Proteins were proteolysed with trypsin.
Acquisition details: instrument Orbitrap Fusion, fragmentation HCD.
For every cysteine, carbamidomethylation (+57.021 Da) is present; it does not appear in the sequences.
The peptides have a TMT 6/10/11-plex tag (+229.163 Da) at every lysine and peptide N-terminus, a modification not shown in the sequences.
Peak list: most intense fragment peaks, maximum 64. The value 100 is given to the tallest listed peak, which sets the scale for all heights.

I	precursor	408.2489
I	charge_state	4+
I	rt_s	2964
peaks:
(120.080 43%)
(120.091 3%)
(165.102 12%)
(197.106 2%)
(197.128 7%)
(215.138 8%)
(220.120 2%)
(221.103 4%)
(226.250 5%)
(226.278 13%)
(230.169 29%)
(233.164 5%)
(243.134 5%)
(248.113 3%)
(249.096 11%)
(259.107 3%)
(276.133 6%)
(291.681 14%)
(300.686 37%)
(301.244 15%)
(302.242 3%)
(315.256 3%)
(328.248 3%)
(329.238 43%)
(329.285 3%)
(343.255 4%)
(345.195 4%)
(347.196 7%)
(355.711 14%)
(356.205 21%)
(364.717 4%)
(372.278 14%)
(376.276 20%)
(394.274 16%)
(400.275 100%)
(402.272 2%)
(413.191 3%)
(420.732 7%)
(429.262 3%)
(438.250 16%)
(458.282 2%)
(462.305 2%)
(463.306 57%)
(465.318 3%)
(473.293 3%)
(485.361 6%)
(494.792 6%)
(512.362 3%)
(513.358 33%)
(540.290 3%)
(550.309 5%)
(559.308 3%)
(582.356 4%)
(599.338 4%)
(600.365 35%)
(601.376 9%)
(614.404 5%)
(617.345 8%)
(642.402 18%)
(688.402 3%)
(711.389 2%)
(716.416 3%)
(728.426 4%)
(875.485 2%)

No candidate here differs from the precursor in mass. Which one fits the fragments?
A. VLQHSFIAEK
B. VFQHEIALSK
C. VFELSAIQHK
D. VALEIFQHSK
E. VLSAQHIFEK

The answer is D, VALEIFQHSK. Matched b and y ions stand at 2 for A, 3 for B, 2 for C, 14 for D and 2 for E.

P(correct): 99%
Labelled peaks: 376.276 = y1 +K; 463.306 = y2 +S; 600.365 = y3 +H; 300.686 = y3^2; 728.426 = y4 +Q; 364.717 = y4^2; 875.485 = y5 +F; 438.250 = y5^2; 494.792 = y6^2 +I; 559.308 = y7^2 +E; 329.238 = b1 +V; 400.275 = b2 +A; 513.358 = b3 +L; 642.402 = b4 +E; 582.356 = y3-H2O; 291.681 = y3-H2O^2; 355.711 = y4-H2O^2; 356.205 = y4-NH3^2; 550.309 = y7-H2O^2; 301.244 = a1; 372.278 = a2; 485.361 = a3; 614.404 = a4; 215.138 = internal LE-CO; 243.134 = internal LE; 276.133 = internal FQ; 413.191 = internal FQH; 120.080 = immonium F; 230.169 = tag ion